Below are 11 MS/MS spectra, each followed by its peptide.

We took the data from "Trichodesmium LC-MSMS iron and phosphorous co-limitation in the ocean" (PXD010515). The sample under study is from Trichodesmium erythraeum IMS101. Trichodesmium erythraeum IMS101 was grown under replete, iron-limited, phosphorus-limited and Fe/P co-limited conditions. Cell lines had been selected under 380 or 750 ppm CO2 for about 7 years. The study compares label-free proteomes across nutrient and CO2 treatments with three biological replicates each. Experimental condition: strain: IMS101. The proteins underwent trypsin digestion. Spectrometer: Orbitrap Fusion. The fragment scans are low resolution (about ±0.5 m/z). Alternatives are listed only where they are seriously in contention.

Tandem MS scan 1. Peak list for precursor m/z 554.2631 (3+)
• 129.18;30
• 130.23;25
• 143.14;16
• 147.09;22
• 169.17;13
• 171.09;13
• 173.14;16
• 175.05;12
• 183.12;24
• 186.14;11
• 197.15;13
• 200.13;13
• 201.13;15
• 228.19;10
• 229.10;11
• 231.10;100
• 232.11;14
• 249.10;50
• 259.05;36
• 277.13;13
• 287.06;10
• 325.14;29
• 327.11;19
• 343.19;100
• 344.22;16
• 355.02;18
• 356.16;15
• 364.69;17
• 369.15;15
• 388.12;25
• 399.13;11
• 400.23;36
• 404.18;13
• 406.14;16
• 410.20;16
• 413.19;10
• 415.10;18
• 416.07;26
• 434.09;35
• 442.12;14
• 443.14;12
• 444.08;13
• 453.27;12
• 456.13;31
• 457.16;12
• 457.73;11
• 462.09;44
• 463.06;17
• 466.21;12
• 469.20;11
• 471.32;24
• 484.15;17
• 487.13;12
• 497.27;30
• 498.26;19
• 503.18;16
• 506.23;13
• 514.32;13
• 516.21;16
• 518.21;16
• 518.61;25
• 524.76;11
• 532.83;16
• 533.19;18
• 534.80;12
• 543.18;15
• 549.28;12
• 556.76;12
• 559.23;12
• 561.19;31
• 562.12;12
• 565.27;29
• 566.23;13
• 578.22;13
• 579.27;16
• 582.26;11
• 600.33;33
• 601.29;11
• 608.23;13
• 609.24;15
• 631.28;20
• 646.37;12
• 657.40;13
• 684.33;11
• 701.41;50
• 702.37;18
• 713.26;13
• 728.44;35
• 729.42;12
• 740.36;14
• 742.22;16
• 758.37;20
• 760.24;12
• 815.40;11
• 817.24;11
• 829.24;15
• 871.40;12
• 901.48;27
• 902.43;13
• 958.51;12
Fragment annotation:
ion	m/z
y1 +K	147.09
y5	516.21
y6 +D	631.28
y7 +E	760.24
b5	579.27
b8 +NHA	901.48
b13++	701.41
b2-H2O	277.13
b5-H2O	561.19
b5-H2O isotope	562.12
b8 isotope	902.43
Top hit: M(+15.99)FNVANHAEDGQAIK
Conf.: secure, 98%

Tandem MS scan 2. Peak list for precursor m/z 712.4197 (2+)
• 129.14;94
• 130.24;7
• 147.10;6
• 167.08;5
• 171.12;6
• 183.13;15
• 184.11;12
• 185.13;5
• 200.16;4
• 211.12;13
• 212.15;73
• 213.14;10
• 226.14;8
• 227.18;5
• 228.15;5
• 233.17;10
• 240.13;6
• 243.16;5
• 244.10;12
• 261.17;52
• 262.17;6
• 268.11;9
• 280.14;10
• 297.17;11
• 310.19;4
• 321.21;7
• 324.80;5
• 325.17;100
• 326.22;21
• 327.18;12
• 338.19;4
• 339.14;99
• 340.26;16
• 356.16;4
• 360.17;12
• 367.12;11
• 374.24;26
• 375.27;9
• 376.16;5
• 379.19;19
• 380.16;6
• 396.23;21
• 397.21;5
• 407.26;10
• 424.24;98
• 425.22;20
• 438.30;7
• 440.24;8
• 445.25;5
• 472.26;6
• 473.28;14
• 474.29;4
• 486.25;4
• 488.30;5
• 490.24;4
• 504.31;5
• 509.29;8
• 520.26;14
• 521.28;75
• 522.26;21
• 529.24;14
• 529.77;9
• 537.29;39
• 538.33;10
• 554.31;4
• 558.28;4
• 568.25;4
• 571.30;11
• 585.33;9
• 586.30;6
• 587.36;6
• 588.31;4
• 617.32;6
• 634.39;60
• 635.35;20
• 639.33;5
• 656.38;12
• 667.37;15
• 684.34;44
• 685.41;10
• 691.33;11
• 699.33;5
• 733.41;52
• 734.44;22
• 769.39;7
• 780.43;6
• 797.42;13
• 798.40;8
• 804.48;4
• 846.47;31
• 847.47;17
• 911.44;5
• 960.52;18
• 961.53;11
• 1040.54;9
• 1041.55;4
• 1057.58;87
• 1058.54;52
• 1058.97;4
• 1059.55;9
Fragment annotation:
ion	m/z
y1 +K	147.10
y2 +N	261.17
y3 +L	374.24
y4 +F	521.28
y5 +I	634.39
y6 +V	733.41
y7 +I	846.47
y7++	424.24
y8 +N	960.52
y9 +P	1057.58
y9++	529.24
b2 +(-17.03)-QV	211.12
b3 +G	268.11
b4 +V	367.12
b7 +PNI	691.33
y1-H2O	129.14
y2-H2O	243.16
y2-NH3	244.10
y3-H2O	356.16
y4-NH3	504.31
y5-NH3	617.32
y9-NH3	1040.54
a2	183.13
a3	240.13
a4	339.14
y3 isotope	375.27
y4 isotope	522.26
y5 isotope	635.35
y6 isotope	734.44
y7 isotope	847.47
y8 isotope	961.53
y9-NH3 isotope	1041.55
y9 isotope	1058.54
Top hit: (-17.03)-QVGVPNIVIFLNK
Conf.: secure, 99%

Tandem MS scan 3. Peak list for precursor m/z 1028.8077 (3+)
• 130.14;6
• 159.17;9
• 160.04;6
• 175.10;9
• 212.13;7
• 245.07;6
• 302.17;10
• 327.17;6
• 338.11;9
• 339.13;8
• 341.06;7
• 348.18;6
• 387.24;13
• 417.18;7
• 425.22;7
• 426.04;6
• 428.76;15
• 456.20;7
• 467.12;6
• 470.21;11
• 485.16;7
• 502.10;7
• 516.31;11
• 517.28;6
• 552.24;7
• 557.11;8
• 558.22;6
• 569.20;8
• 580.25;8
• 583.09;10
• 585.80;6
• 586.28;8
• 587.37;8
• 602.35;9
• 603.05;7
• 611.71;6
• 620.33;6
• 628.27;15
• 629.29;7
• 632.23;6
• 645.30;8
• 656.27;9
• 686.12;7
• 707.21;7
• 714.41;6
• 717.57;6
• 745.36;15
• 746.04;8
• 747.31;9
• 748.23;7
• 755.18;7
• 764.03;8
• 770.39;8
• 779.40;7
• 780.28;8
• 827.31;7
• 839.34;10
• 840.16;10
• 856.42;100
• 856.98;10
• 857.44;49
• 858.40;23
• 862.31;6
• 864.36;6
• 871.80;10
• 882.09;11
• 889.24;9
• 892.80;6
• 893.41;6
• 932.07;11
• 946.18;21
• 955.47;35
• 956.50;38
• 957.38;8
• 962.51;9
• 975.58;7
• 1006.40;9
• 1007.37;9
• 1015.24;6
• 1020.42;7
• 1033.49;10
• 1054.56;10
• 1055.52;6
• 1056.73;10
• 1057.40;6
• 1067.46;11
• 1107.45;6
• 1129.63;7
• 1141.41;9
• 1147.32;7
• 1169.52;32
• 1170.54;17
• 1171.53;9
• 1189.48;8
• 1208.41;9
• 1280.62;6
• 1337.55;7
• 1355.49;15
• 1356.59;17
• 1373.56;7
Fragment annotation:
ion	m/z
y1 +R	175.10
y3 +IV	387.24
y4 +E	516.31
y5 +E	645.30
y7 +PN	856.42
y7++	428.76
y8 +V	955.47
y9 +V	1054.56
y14++	779.40
b3 +EAH	338.11
b4 +F	485.16
b6 +IM(+15.99)	745.36
b8 +FN	1006.40
b10 +YW	1355.49
y5-NH3	628.27
y7-NH3	839.34
y11-H2O	1280.62
y14-H2O++	770.39
b5-H2O	580.25
a7	864.36
b17-NH3++ or b17-H2O++	1007.37
b9 or y10	1169.52
imm W	159.17
y5-NH3 isotope	629.29
y9 isotope	1055.52
Top hit: EAHFIM(+15.99)FNYWATSDGEDVVPNEEIVR
Conf.: secure, 99%

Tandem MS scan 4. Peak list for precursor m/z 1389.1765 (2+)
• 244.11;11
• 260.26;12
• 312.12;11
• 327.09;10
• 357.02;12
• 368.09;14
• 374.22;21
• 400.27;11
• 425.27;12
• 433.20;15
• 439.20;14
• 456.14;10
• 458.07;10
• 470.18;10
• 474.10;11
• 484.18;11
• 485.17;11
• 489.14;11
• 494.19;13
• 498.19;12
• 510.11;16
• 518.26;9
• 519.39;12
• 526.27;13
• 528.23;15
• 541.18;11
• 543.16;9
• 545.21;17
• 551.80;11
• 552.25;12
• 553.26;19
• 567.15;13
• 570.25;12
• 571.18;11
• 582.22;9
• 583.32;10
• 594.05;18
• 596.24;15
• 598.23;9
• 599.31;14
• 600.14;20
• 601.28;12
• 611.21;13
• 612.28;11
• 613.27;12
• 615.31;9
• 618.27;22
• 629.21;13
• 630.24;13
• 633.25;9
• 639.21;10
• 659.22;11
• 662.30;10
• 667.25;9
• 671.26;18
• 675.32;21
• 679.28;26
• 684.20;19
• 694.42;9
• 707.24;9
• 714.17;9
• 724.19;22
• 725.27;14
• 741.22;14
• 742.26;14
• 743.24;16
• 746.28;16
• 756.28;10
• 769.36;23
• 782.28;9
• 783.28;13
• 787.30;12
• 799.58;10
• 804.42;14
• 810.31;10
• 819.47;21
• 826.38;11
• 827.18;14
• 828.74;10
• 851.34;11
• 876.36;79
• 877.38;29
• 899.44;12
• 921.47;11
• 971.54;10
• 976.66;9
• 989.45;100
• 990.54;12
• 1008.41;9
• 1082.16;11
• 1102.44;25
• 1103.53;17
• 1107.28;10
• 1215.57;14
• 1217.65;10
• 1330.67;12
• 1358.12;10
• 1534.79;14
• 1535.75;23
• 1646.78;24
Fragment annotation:
ion	m/z
y2 +LK	260.26
y3 +N	374.22
y4 +D	489.14
y5 +E	618.27
y6 +G	675.32
y8 +GS	819.47
y9 +G	876.36
y10 +L	989.45
y11 +L	1102.44
y13 +DI	1330.67
y15 +GF	1534.79
b6	545.21
b6-NH3	528.23
b7-NH3	629.21
b8-H2O	741.22
b8-NH3	742.26
y12 or a12	1215.57
y9 isotope	877.38
y10 isotope	990.54
y11 isotope	1103.53
Top hit: GNSGNDTLIGWQGFDILLGGSGEDNLK
Conf.: secure, 99%

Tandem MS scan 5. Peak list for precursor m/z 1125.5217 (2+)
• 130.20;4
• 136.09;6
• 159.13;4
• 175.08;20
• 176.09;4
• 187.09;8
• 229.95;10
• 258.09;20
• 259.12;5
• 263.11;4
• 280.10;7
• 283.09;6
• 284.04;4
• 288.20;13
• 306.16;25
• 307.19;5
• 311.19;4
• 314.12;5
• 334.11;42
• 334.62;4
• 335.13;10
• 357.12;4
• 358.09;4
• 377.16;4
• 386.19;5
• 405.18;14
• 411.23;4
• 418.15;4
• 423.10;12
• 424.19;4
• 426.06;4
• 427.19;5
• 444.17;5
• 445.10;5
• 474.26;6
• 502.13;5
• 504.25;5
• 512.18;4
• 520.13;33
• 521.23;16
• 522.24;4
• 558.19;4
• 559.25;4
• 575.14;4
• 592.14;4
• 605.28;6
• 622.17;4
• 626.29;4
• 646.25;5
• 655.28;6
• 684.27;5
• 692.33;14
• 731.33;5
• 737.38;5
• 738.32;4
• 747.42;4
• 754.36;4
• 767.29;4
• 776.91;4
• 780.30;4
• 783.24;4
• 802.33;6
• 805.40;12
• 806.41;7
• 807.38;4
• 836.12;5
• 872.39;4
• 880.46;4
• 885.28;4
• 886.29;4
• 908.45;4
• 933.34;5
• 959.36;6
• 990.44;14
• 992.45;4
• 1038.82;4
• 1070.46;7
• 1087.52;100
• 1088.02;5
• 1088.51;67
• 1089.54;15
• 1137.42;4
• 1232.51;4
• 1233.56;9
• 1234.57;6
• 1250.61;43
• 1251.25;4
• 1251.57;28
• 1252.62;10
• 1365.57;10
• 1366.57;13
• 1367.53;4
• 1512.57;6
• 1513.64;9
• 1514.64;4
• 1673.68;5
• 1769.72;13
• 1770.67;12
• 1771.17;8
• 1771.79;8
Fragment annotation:
ion	m/z
y1 +R	175.08
y2 +I	288.20
y4 +SE	504.25
y5 +T	605.28
y6 +S	692.33
y7 +L	805.40
y8 +Q	933.34
y9 +G	990.44
y10 +P	1087.52
y11 +Y	1250.61
y12 +D	1365.57
y15 +PC(+57.02)F	1769.72
b2 +FW	334.11
y10-NH3	1070.46
y11-NH3	1233.56
a2	306.16
imm Y	136.09
imm W	159.13
y7 isotope	806.41
y11-NH3 isotope	1234.57
y15 isotope	1770.67
Top hit: FWFPC(+57.02)FDYPGQLSTSEIR
Conf.: secure, 99%

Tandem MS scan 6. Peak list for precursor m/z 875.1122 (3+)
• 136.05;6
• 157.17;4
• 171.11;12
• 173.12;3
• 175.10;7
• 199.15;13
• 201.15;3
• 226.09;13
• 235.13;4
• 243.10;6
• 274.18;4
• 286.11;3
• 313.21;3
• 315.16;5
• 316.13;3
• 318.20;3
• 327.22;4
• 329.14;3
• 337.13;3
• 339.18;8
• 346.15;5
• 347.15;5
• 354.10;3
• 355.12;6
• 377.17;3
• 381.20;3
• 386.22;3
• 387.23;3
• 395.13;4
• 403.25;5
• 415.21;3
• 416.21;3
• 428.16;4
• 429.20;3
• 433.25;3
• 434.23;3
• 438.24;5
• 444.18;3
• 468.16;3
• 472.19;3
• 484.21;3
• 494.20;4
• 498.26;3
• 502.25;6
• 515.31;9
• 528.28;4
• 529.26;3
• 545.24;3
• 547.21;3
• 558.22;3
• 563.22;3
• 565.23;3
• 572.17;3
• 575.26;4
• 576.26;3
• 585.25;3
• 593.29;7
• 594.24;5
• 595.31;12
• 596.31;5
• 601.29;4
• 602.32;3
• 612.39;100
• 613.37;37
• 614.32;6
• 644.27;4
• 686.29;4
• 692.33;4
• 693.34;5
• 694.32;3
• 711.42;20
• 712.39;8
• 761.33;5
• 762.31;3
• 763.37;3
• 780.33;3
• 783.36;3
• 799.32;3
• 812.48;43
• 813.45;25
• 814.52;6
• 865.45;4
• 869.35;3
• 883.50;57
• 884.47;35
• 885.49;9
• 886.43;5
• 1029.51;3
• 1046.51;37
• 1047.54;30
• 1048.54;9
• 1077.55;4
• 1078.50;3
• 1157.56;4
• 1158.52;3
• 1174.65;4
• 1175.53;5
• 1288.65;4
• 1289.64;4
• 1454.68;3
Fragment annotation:
ion	m/z
y1 +R	175.10
y2 +V	274.18
y3 +I	387.23
y4 +Q	515.31
y5 +P	612.39
y6 +V	711.42
y7 +T	812.48
y8 +A	883.50
y9 +Y	1046.51
y10 +Q	1174.65
y11 +N	1288.65
b2 +VV	199.15
b3 +F	346.15
b4 +S	433.25
b5 +C(+57.02)	593.29
b6 +V	692.33
b10	1077.55
b21++	1175.53
y4-NH3	498.26
y9-NH3	1029.51
b4-H2O	415.21
b5-H2O	575.26
b7-H2O	761.33
a2	171.11
a3	318.20
imm Y	136.05
y5 isotope	613.37
y6 isotope	712.39
b7-H2O isotope	762.31
y7 isotope	813.45
y8 isotope	884.47
y9 isotope	1047.54
b10 isotope	1078.50
Top hit: VVFSC(+57.02)VSINAEENQYATVPQIVR
Conf.: secure, 99%

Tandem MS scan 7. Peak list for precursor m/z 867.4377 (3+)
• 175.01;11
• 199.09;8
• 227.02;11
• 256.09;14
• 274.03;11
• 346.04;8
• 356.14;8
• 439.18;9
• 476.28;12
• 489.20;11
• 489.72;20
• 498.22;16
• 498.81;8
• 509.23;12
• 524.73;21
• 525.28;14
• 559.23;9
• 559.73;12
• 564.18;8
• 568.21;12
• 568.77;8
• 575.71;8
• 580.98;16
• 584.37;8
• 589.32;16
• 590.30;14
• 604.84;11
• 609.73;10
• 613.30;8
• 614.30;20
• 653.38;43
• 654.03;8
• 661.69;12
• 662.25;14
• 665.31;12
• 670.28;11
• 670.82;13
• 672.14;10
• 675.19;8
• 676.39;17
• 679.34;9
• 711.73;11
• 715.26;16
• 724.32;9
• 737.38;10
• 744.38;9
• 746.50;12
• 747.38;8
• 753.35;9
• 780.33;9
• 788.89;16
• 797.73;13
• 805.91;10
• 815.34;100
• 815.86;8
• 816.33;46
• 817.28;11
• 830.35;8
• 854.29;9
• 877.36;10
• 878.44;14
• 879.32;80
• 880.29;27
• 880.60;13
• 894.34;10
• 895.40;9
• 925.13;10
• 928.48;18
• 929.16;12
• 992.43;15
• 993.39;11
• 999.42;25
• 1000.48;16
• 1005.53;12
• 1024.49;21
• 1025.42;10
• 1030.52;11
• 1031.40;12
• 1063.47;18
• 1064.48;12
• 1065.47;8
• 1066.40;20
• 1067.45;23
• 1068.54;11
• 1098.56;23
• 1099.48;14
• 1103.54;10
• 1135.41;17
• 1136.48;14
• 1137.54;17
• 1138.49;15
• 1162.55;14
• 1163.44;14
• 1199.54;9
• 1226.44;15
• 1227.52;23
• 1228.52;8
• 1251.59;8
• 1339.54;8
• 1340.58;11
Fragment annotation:
ion	m/z
y1 +R	175.01
y5	653.38
y7 +PE	879.32
y8 +L	992.43
y9 +A	1063.47
y10 +V	1162.55
b7	780.33
b8 +N	894.34
b9++ +T	498.22
b10 +A	1066.40
b11 +C(+57.02)	1226.44
b12 +L	1339.54
b12++	670.28
b8-NH3	877.36
y7 isotope	880.29
y8 isotope	993.39
y9 isotope	1064.48
Top hit: HLLQNSSNTAC(+57.02)LVVALPEPM(+15.99)SFR
Conf.: secure, 99%

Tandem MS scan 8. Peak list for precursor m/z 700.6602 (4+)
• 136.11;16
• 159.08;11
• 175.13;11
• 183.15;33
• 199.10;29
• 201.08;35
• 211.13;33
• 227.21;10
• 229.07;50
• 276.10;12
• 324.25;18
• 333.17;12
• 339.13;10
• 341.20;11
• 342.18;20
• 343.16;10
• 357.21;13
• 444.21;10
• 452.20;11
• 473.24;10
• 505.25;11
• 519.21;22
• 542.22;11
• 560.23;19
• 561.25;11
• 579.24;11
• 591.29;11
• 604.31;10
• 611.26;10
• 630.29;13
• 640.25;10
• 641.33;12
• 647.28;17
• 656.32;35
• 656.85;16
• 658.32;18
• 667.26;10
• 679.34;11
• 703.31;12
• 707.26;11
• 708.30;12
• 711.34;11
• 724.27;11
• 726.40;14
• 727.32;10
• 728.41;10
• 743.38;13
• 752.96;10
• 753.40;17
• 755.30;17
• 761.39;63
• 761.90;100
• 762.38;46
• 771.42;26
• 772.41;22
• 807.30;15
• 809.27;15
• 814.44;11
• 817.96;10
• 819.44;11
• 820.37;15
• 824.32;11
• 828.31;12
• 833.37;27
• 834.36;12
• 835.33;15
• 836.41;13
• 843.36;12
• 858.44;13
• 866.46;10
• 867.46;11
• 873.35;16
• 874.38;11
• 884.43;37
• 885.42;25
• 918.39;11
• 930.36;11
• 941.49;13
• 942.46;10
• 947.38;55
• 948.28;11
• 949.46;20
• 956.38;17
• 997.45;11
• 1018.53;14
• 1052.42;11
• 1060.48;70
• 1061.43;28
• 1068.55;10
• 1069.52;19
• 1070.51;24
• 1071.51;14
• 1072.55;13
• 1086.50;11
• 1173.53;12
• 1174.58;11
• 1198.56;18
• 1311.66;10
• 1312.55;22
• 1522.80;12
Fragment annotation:
ion	m/z
y5	505.25
y6 +V	604.31
y7 +V	703.31
y9 +TH	941.49
y10 +E	1070.51
y11 +Q	1198.56
y12 +I	1311.66
y12++	656.32
y14++ +PI	761.90
y15++ +I	817.96
b2 +LI	227.21
b7	771.42
b8 +I	884.43
b9 +L	997.45
b10 +A	1068.55
b17++	930.36
b7-H2O	753.40
b8-NH3	867.46
a2	199.10
b8 isotope	885.42
y10 isotope	1071.51
Top hit: LIGKEETILAPIPIIQETHVVSLTGK
Conf.: secure, 99%

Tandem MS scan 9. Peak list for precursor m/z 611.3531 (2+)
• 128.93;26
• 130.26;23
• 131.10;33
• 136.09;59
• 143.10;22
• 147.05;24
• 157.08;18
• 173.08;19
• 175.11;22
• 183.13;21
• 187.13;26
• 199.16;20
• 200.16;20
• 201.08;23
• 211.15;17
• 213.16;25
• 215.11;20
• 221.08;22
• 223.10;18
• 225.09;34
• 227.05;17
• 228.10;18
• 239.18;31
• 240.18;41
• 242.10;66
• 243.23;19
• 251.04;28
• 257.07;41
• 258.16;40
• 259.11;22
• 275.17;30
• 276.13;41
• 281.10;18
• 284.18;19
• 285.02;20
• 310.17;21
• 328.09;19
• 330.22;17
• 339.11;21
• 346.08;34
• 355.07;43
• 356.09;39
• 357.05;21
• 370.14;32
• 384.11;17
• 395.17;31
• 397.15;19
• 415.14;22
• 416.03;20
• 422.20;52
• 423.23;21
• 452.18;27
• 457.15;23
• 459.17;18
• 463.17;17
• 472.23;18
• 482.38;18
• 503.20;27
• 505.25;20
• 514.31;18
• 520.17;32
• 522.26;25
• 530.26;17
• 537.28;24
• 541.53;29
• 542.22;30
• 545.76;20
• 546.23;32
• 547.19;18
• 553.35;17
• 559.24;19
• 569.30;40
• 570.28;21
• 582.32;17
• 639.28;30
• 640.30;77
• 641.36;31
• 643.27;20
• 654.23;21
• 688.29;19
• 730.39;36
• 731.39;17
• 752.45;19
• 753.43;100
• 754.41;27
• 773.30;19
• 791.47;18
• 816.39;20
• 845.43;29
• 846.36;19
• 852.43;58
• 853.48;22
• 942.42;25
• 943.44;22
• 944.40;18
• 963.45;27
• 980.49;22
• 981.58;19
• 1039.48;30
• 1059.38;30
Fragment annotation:
ion	m/z
y1 +K	147.05
y2 +Q	275.17
y3 +F	422.20
y4 +F	569.30
y5 +A	640.30
y6 +L	753.43
y7 +V	852.43
y8 +Q	980.49
b2 +IQ	242.10
b3 +Q	370.14
b5 +VL	582.32
y2-H2O	257.07
y8-NH3	963.45
b2-NH3	225.09
b4-NH3	452.18
y5 isotope	641.36
y6 isotope	754.41
y7 isotope	853.48
Top hit: IQQVLAFFQK
Conf.: secure, 99%

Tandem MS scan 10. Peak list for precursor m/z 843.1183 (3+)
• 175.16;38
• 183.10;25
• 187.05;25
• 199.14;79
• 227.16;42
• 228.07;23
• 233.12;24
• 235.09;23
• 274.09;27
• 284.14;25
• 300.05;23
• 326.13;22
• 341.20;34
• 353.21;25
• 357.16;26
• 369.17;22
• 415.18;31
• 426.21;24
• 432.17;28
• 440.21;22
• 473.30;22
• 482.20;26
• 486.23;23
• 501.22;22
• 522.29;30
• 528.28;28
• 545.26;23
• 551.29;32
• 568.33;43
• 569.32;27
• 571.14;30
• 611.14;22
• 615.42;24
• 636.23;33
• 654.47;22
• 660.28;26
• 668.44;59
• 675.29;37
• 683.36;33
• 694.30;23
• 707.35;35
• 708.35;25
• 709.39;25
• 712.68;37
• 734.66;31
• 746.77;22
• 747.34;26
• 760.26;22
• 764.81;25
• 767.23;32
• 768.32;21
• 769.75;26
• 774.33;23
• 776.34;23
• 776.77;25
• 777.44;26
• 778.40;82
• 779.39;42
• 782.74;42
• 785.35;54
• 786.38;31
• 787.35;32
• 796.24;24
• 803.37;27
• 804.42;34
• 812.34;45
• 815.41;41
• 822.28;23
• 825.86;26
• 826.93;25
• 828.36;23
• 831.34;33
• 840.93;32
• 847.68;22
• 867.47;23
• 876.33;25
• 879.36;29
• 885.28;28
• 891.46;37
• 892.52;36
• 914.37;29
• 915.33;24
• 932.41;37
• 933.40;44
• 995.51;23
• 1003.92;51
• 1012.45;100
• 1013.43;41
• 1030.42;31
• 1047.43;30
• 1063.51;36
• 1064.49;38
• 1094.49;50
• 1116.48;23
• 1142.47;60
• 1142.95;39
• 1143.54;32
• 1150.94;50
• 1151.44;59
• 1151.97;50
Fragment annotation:
ion	m/z
y16++	932.41
y19++ +NIP	1094.49
b3 +KIV	341.20
b5 +NI	568.33
b8 +PIL	891.46
b10 +GD	1063.51
b18++	1003.92
y3-NH3	357.16
y6 or b7	778.40
Top hit: KIVNIPILGDTLDENNEQFQVK
Conf.: probable, 90%

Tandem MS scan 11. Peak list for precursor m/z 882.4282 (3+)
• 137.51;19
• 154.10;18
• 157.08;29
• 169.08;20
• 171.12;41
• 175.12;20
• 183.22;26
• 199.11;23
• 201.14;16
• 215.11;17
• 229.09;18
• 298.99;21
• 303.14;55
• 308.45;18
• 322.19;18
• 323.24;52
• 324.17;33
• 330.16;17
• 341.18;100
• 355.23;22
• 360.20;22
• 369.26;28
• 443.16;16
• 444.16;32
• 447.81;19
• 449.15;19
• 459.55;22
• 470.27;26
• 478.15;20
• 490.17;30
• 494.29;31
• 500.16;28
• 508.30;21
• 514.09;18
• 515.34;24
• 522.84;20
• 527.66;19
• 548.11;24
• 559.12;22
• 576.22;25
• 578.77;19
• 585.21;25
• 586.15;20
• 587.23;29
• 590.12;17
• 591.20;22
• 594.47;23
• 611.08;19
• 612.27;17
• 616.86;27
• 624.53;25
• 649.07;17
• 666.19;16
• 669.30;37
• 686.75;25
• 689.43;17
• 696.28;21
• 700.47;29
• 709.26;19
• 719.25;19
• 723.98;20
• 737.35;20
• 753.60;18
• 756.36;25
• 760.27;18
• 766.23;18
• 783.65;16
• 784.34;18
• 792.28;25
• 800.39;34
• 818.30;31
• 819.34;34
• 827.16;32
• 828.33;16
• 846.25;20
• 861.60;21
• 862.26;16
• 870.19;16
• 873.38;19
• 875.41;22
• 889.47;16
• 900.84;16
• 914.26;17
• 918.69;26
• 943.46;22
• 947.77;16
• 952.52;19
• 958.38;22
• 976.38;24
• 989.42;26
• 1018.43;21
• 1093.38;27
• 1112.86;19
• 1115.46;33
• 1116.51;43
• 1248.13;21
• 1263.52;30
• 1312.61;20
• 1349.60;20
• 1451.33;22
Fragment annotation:
ion	m/z
y5	576.22
y6 +L	689.43
y7 +E	818.30
y9 +TV	1018.43
y10 +P	1115.46
y16++	943.46
b2 +LT	215.11
b3 +D	330.16
b5 +AV	500.16
b7 +EM	760.27
b9 +SE	976.38
y4-H2O	444.16
y5-NH3	559.12
b9-H2O	958.38
a8	819.34
y2-NH3 or b4++	201.14
Top hit: LTDAVEMSELFFFPTVELNEDAK
Conf.: secure, 99%